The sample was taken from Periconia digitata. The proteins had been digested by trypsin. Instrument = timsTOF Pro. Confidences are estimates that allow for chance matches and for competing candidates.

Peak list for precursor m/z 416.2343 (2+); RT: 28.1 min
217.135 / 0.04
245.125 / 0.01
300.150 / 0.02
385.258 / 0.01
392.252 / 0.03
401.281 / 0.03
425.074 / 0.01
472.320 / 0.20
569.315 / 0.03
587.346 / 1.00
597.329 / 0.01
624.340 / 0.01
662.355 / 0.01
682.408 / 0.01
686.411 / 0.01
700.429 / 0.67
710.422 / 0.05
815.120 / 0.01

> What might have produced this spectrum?
MLDALIR (0.98)

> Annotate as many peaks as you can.
401.28,y3
472.32,y4
587.35,y5
700.43,y6
217.14,a2

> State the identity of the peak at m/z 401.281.
m/z: 401.281 | Ion: y3 | Description: the last 3 residues (LIR), charge 1+

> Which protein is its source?
Succinate dehydrogenase [ubiquinone] iron-sulfur subunit, mitochondrial (PDIGIT_LOCUS14779, A0A9W4USW5), residues 109 to 115.